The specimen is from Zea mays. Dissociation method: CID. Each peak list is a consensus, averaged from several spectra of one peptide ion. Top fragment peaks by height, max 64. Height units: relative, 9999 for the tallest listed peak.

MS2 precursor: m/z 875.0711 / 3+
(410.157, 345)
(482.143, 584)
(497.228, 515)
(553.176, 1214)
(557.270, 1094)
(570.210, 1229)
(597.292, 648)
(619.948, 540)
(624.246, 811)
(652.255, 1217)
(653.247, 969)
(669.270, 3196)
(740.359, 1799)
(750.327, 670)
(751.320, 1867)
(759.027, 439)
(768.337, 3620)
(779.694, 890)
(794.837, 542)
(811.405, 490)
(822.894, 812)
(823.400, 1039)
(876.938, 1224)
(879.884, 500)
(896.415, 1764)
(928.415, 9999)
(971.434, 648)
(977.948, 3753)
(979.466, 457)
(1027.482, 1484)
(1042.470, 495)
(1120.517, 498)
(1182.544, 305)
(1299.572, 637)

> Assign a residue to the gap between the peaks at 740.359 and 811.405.
The separation is 71.046, consistent with alanine (A) at residue mass 71.037.

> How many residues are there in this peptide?
A total of 27 residues.

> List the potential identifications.
GDNPDAVVPGLM[Oxidation]AAGEAAC[Carbamidomethyl]ASVHGANR (secure)

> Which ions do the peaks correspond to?
482.143 [b(5)-NH3], 553.176 [b(6)-NH3], 557.270 [internal PGLM[Oxidation]AA], 570.210 [b(6)], 652.255 [b(7)-NH3], 653.247 [b(7)-NH3 isotope], 669.270 [b(7)], 740.359 [y(7)], 750.327 [b(8)-H2O], 751.320 [b(8)-NH3], 768.337 [b(8)], 779.694 [y(24)+++], 794.837 [y(16)++], 811.405 [y(8)], 879.884 [y(18)++], 896.415 [y(19)-CH4SO++], 928.415 [y(19)++], 971.434 [y(9)], 977.948 [y(20)++], 1027.482 [y(21)++], 1042.470 [y(10)], 1120.517 [y(23)++], 1182.544 [b(12)], 1299.572 [y(13)]